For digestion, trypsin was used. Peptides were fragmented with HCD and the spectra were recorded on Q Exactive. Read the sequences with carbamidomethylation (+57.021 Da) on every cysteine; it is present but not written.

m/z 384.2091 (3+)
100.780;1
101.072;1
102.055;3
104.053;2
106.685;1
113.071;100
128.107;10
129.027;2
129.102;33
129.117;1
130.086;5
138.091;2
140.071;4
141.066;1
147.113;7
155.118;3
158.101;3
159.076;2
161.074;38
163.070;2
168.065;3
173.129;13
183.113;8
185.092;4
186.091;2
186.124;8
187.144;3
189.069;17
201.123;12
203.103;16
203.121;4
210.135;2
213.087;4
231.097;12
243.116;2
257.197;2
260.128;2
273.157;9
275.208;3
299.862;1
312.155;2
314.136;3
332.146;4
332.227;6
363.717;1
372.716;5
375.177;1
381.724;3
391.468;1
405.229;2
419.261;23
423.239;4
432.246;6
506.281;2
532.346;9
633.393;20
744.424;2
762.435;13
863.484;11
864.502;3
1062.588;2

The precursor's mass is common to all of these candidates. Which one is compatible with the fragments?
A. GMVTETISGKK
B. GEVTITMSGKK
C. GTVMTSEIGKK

Candidate A, GMVTETISGKK.

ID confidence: 99%
Fragment annotation:
ion	m/z
immonium E	102.055
immonium M	104.053
y_1-H2O+	129.102
y_1-NH3+	130.086
y_1+	147.113
a_2+	161.074
b_2+	189.069
y_4++	210.135
y_2-H2O+	257.197
int(SGK)	273.157
y_2+	275.208
int(TET-H2O)	314.136
int(TET)	332.146
y_3+	332.227
y_7-H2O++	372.716
y_7++	381.724
y_4+	419.261
y_8-H2O++	423.239
y_8++	432.246
y_5+	532.346
y_6+	633.393
y_7-H2O+	744.424
y_7+	762.435
y_8+	863.484